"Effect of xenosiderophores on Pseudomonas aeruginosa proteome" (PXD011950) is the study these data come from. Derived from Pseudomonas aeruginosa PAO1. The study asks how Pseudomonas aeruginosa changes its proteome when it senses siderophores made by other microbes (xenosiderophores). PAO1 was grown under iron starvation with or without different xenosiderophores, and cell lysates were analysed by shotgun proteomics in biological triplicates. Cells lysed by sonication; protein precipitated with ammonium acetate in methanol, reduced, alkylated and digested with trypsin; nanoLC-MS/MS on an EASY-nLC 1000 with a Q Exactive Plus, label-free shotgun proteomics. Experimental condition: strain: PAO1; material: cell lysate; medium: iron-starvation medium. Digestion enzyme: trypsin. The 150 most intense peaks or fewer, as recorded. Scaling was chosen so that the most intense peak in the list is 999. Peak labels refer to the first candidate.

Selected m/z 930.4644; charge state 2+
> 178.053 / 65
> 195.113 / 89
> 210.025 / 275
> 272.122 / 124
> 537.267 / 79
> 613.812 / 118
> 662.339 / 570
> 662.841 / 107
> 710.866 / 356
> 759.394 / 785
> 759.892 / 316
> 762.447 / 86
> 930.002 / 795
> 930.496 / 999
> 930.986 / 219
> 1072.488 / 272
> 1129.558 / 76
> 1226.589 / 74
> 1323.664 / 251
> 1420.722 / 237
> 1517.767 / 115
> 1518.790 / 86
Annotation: 195.113 int PP, 272.122 b3, 537.267 b6, 613.812 y11^2, 662.339 y12^2, 662.841 y12^2 iso1, 710.866 y13^2, 759.394 y14^2, 759.892 y14^2 iso1, 1129.558 y10, 1323.664 y12, 1420.722 y13, 1517.767 y14
Likeliest peptide: AEAAPPPPPSAEALAEWR
Match probability: 90%
Monoisotopic mass: 1858.9214 Da; Cleavages seen: 6 of 17; From protein: HDOD domain-containing protein (PA4955, Q9HUL0); Organism: Pseudomonas aeruginosa; Order taken from the database: A1-A3, P9-R18